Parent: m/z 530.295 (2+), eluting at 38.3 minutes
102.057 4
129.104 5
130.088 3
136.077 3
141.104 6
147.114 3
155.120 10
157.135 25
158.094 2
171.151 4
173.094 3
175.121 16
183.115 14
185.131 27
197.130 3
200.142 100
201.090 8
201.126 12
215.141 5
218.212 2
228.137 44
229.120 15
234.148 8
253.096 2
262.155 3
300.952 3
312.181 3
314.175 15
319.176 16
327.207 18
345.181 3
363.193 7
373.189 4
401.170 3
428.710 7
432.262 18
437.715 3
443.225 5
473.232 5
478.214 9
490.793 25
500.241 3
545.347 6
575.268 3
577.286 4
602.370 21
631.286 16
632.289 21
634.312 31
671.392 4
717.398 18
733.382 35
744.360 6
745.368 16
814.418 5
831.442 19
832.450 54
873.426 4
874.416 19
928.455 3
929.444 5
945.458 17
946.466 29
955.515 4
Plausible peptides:
#1 NIVVGVDESK	99%
PTMs: none; Theoretical neutral mass: 1058.5608 Da; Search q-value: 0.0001; Protein: Universal stress protein (KII88_02710, A0AB35FY81); Order not fixed by the main ion series: N1-I2, V6-D7
Explained peaks: y1 (147.11), y2 (234.15), y3 (363.19), y5 (577.29), y6 (634.31), y7 (733.38), y8 (832.45), b2 (228.14), b3 (327.21), y1-H2O (129.10), y1-NH3 (130.09), y3-H2O (345.18), a2 (200.14), int. GVDE (401.17), imm(E) (102.06)
Further peaks fit a co-eluting peptide: IDNDGILGSR, charge 2, m/z 530.28; its peaks: y1 (175.12), b2 (229.12), y2 (262.16), y3 (319.18), y4 (432.26), y5 (545.35), y6 (602.37), y7 (717.40), y8 (831.44), y9 (946.47)

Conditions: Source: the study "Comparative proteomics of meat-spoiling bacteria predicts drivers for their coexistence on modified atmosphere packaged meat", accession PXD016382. Experimental condition: material: bacterial cells; medium: meat simulation medium; time: exponential growth phase. The enzyme used for digestion was trypsin. Mass spectrometer Q Exactive HF-X, fragmentation HCD.